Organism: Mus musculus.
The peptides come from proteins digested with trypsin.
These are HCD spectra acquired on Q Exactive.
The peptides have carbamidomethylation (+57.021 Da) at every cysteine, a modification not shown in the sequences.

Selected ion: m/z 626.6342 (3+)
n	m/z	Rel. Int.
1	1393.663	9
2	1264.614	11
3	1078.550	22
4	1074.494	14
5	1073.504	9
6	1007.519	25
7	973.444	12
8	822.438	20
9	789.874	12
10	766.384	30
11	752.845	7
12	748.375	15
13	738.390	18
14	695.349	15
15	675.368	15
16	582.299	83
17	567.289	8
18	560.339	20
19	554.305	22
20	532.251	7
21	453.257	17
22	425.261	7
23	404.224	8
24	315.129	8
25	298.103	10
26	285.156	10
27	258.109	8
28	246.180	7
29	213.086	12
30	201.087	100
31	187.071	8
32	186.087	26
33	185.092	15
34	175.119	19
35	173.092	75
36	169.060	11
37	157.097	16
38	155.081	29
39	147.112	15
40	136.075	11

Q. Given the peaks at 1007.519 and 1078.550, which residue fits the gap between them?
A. gap=71.031; residue=alanine (A); residue mass=71.037

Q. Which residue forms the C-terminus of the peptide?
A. Lysine, i.e. K.

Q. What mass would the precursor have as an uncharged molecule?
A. 1876.881 Da, i.e. (m/z − 1.00728) × 3.

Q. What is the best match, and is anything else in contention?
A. AEVGQEGEAGQFDGEKVK (prob. 0.99)

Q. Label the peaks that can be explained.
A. 147.112 -> y1 | 157.097 -> internal VG | 169.060 -> internal EG-H2O | 173.092 -> a2 | 186.087 -> internal GQ | 187.071 -> internal EG | 201.087 -> b2 | 246.180 -> y2 | 258.109 -> internal QE | 285.156 -> internal VGQ | 315.129 -> internal GQE | 560.339 -> y5 | 675.368 -> y6 | 752.845 -> y14-NH3++ | 789.874 -> y15++ | 822.438 -> y7 | 1007.519 -> y9 | 1078.550 -> y10 | 1264.614 -> y12 | 1393.663 -> y13

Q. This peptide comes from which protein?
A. A-kinase anchor protein 12 (Akap12, Q9WTQ5), residues 1227 to 1244.

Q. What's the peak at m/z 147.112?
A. m/z: 147.112 | Ion: y1 | Description: the last residue (K), charge 1+

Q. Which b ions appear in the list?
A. b2.